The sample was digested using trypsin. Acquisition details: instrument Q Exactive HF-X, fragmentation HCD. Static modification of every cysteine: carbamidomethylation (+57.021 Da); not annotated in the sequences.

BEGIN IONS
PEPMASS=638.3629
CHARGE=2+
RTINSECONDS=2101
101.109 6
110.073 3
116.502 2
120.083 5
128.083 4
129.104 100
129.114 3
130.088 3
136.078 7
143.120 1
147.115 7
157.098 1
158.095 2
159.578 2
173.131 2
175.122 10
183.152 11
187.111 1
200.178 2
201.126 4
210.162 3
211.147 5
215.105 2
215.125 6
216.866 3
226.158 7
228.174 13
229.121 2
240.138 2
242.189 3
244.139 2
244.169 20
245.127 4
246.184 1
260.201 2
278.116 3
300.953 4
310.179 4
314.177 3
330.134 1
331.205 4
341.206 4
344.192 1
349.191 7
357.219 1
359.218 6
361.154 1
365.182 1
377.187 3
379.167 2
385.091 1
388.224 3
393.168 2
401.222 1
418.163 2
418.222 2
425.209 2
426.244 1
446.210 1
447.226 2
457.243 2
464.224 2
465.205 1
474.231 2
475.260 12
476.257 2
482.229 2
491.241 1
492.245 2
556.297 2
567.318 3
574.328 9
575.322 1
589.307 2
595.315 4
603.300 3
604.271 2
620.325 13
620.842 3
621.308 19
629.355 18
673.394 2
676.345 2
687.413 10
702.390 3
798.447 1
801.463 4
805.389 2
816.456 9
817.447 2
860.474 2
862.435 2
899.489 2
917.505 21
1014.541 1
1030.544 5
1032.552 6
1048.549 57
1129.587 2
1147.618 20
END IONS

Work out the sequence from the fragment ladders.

From precursor m/z 638.3629 and charge 2+, the neutral mass comes to 1274.711 Da.

From the C-terminus, the y series, with water plus one proton (19.018) as its origin:
y1 147.115: +128.097 = K
y2 244.169: +97.054 = P
y3 331.205: +87.036 = S
y4 388.224: +57.019 = G
y5 475.260: +87.036 = S
y6 574.328: +99.068 = V
y7 687.413: +113.085 = L/I
y8 816.456: +129.043 = E
y9 917.505: +101.049 = T
y10 1048.549: +131.044 = M
y11 1147.618: +99.069 = V
Going from the last y ion to the whole peptide (MH+): 128.10 = K

b series from the N-terminal end, starting value H+ (1.007):
b2 228.174: +227.167 = a gap consistent with K + V
b3 359.218: +131.044 = M
b5 589.307: +230.089 = a gap consistent with E + T, or M + V
b6 702.390: +113.083 = L/I
b7 801.463: +99.073 = V
b 1032.552: +231.089 = a gap, left open
The gap from the last b ion to the whole peptide (MH+, less water) is 225.16, which corresponds to a gap consistent with K + P

Peptide matched to the spectrum: KVMTELVSGSPK, computed mass 1274.690 Da. Caveat: nothing in these steps tells L from I.

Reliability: near certain
Annotated peaks: 129.104 is y1-H2O+, 1048.549 is y10+, 917.505 is y9+, 244.169 is y2+, 1147.618 is y11+, 629.355 is prec-H2O++, 228.174 is b2+, 475.260 is y5+, 687.413 is y7+, 574.328 is y6+, 816.456 is y8+, 147.115 is y1+, 226.158 is y2-H2O+, 1032.552 is b10+, 101.109 is a1+, 359.218 is b3+, 1030.544 is y10-H2O+, 211.147 is b2-NH3+, 341.206 is b3-H2O+, 801.463 is b7+, 331.205 is y3+, 210.162 is b2-H2O+, 388.224 is y4+, 702.390 is b6+, 130.088 is y1-NH3+, 314.177 is y3-NH3+, 200.178 is a2+, 899.489 is y9-H2O+, 589.307 is b5+, 556.297 is b11-H2O++, 457.243 is y5-H2O+, 798.447 is y8-H2O+, 1014.541 is b10-H2O+, 357.219 is int(LVSG), 187.111 is int(VS)